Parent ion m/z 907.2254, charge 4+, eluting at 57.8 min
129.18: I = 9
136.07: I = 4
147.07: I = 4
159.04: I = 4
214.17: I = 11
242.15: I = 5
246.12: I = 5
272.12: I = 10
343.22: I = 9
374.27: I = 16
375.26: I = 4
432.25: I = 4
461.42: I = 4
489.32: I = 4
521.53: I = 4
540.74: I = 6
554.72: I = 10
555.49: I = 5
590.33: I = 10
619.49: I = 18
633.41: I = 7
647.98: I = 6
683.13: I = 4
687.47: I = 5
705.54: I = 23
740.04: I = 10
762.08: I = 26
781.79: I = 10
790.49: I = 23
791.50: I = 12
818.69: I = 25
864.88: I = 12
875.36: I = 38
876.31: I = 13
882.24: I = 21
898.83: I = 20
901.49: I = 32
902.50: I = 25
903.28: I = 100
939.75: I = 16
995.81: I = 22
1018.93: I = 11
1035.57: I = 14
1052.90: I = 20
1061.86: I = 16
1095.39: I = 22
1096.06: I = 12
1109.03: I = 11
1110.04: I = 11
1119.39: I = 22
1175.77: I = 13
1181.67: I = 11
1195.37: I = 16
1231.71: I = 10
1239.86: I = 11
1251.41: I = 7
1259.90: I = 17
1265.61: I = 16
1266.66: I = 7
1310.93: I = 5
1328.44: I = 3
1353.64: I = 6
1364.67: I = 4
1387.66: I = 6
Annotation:
129.18	y1-H2O
147.07	y1
159.04	b2
272.12	b3
343.22	b4
374.27	y3
375.26	y3 M+1
461.42	y8++
489.32	y4
554.72	b11++
590.33	y5
619.49	b12++
633.41	y11++
647.98	b13++
683.13	y12++
687.47	b7
705.54	b14++
740.04	y20+++
762.08	b15++ or y14++
790.49	y7
791.50	y7 M+1
818.69	b16++
864.88	b25+++
875.36	b17++
939.75	y17++
995.81	b19++
1018.93	y28+++
1035.57	y9
1052.90	y19++ or b20++
1061.86	y29+++
1095.39	y30+++
1109.03	y20++ or b32+++
1175.77	y33+++
1195.37	y22++
1231.71	b24++
1259.90	y23++
1265.61	y11
1266.66	y11 M+1
1328.44	y24++
1364.67	y12
Best hit: TGLATKDGNLHEGDIILKINGTVTENMSLTDARK, probability 99%
Mods: none | Cleavages seen: 25 of 33 | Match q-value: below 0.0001 | Taxon: Mus musculus | Residues whose order the peaks leave open: G8-L10, K18-I19, N20-T22, S28-L29, A32-R33

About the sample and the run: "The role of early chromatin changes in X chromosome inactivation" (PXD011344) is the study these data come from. Sample source (organism): Mus musculus. Digestion was done with trypsin. Mass spectrometer Orbitrap Fusion, fragmentation HCD. Fragment masses are of low resolution, good to about 0.5 m/z.